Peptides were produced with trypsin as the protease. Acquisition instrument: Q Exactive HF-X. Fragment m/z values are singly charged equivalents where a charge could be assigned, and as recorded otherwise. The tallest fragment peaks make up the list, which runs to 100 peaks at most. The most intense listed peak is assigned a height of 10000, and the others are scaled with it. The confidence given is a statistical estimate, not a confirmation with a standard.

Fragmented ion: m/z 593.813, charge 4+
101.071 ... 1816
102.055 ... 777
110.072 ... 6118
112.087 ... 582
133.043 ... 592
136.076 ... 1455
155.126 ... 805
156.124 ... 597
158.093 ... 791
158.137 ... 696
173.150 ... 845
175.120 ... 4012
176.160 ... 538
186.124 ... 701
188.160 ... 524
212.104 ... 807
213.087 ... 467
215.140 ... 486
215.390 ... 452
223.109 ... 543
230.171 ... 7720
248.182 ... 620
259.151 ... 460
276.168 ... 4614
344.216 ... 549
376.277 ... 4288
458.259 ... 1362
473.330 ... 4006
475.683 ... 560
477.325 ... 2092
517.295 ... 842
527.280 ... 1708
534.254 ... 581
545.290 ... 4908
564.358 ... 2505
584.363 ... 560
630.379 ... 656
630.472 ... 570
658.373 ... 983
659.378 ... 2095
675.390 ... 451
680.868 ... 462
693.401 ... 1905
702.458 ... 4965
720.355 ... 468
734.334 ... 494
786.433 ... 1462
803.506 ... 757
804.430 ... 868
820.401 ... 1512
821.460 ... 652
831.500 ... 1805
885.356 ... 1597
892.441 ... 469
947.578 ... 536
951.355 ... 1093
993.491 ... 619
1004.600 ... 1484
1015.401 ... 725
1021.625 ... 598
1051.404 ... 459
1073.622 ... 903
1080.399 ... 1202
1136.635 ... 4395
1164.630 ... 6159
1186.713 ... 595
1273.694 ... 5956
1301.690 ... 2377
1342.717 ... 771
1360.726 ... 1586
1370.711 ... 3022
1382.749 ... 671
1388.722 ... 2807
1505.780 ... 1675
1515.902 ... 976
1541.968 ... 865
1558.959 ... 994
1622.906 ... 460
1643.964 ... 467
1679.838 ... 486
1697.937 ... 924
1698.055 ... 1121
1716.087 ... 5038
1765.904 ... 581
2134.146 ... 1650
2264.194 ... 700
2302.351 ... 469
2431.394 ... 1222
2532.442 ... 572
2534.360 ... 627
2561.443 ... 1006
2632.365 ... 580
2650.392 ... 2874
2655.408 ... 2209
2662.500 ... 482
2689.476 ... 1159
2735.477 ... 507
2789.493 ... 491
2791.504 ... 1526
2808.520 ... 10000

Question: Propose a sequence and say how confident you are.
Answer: [+229.1629]-IK[+229.1629]C[+57.0215]SGC[+57.0215]HSYQESTK[+229.1629]
Match confidence: almost certain, 99%
Lower-ranked matches: none

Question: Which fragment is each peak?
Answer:
- 101.07: immonium Q
- 102.06: immonium E
- 110.07: immonium H
- 133.04: immonium C(cam)
- 136.08: immonium Y
- 230.17: whole tag
- 376.28: y1
- 477.33: y2
- 527.28: y7-H2O 2+
- 564.36: y3
- 675.39: y4-H2O
- 693.40: y4
- 804.43: y5-NH3
- 821.46: y5
- 947.58: b4
- 1004.60: b5
- 1136.64: a6
- 1164.63: b6
- 1273.69: a7
- 1301.69: b7
- 1360.73: a8
- 1370.71: b8-H2O
- 1388.72: b8
- 1679.84: b10

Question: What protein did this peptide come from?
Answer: Ubiquitin carboxyl-terminal hydrolase 22 (USP22, Q9UPT9), residues 381 to 394.

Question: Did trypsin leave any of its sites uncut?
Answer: 1: after K2.